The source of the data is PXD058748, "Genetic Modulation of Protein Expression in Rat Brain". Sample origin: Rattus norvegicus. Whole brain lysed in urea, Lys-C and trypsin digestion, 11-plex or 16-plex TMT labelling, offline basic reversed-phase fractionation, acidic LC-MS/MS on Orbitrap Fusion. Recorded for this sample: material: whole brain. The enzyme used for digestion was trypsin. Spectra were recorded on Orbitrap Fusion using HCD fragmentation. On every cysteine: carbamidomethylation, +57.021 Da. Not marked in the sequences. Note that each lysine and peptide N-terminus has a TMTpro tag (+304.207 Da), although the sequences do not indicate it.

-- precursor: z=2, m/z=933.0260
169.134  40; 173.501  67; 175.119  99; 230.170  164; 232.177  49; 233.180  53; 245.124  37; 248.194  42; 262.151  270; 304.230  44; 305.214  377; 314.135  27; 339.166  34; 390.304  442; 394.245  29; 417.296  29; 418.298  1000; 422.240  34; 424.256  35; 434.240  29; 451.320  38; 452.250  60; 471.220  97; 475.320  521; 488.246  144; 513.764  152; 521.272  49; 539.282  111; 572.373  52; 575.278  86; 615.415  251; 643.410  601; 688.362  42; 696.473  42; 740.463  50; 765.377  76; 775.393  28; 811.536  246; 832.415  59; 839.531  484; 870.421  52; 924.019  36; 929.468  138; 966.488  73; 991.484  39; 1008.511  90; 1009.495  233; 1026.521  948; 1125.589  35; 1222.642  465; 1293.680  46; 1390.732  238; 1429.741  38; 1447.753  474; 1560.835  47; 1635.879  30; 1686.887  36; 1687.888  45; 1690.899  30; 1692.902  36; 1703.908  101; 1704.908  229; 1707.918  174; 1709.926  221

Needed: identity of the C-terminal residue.
R, that is, arginine.

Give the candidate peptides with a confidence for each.
LGPAPVPPGSLSPESR
Reliability: 99%

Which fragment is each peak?
- 418.298: b1+
- 1026.521: y10+
- 643.410: b4+
- 475.320: b2+
- 839.531: b6+
- 1447.753: y15+
- 1222.642: y12+
- 390.304: a1+
- 305.214: tag ion
- 262.151: y2+
- 615.415: a4+
- 811.536: a6+
- 1390.732: y14+
- 1009.495: y10-NH3+
- 513.764: y10++
- 488.246: y4+
- 929.468: y9+
- 539.282: internal PPGSLS
- 175.119: y1+
- 471.220: y4-NH3+
- 1008.511: y10-H2O+
- 575.278: y5+
- 452.250: internal PPGSL
- 832.415: y8+
- 572.373: b3+
- 740.463: b5+
- 1293.680: y13+
- 688.362: y6+
- 1429.741: y15-H2O+
- 245.124: y2-NH3+
- 924.019: parent-H2O++
- 1125.589: y11+
- 339.166: internal PPGS
- 775.393: y7+
- 314.135: internal SPE

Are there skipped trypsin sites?
No.

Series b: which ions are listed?
b1, b2, b3, b4, b5 and b6.